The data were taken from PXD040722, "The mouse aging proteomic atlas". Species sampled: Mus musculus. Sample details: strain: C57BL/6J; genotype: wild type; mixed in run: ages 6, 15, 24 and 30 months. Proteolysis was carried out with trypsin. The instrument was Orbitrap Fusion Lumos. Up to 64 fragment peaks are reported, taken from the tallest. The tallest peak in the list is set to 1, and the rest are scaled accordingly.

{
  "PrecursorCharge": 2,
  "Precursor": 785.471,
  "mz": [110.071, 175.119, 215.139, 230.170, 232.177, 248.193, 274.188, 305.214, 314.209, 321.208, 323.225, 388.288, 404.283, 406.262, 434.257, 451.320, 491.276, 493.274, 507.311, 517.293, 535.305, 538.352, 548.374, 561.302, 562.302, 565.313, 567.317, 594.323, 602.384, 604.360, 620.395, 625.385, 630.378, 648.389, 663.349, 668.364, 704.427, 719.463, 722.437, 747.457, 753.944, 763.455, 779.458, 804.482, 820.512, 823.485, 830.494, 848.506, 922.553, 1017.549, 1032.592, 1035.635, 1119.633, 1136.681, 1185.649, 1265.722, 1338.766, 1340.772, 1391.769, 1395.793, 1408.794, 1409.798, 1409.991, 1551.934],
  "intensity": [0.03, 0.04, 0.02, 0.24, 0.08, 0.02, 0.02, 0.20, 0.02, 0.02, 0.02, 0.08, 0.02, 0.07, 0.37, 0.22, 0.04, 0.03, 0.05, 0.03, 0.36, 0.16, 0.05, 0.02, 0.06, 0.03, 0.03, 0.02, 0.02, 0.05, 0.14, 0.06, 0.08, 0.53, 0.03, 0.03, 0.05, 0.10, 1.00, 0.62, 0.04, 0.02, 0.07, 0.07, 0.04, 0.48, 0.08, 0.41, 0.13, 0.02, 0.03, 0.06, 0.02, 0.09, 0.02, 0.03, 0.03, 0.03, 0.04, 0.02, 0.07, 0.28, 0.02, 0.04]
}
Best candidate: (+304.21)-ETLVTPSSK(+304.21)
How sure: high, 99%
PTMs: a TMTpro tag on the N-terminus and a TMTpro tag on K9
Calculated monoisotopic mass: 1568.9271 Da
Cleavages seen: 8 of 8
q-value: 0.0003
Taxon: Mus musculus
Precursor neutral mass: 1568.927 Da
Peak annotations: 451.320 y1 | 538.352 y2 | 625.385 y3 | 722.437 y4 | 823.485 y5 | 922.553 y6 | 1035.635 y7 | 1136.681 y8 | 434.257 b1 | 535.305 b2 | 648.389 b3 | 747.457 b4 | 848.506 b5 | 1032.592 b7 | 1119.633 b8 | 704.427 y4-H2O | 517.293 b2-H2O | 630.378 b3-H2O | 830.494 b5-H2O | 406.262 a1 | 507.311 a2 | 620.395 a3 | 719.463 a4 | 820.512 a5 | 215.139 TL internal | 314.209 TLV internal | 305.214 intact tag